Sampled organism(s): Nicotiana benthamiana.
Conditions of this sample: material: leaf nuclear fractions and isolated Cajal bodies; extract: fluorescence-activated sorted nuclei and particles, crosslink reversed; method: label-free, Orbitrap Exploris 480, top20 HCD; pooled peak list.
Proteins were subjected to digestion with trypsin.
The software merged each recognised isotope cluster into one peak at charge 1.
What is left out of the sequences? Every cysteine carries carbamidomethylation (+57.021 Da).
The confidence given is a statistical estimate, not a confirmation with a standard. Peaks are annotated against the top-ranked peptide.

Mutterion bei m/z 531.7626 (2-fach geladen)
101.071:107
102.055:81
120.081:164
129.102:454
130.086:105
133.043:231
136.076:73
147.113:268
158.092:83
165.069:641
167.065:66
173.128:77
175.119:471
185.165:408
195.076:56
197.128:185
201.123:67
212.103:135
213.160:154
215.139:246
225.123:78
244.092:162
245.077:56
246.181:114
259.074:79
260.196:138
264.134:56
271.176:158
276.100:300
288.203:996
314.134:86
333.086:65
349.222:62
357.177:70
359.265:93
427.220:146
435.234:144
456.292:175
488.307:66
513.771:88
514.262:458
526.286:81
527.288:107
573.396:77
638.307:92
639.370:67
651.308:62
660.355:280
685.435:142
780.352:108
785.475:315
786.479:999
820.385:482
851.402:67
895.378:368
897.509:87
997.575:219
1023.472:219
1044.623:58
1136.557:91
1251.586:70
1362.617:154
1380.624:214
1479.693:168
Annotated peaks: y7 820.385 | y1-18 129.102 | y6 660.355 | y1 147.113 | a2 215.139 | Imm-C(cam) 133.043 | y2 246.181 | y1-17 130.086 | a1 102.055 | b2-18 225.123 | y4 488.307
Proposed peptides:
- ELCGDLEVK	very likely
Modified residues: only the fixed ones
Mass error: +4.1 ppm
Explained intensity: 20%
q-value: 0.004
Measured neutral mass: 1061.511 Da
Order not shown by the fragments: E1-L2, G4-D5, L6-E7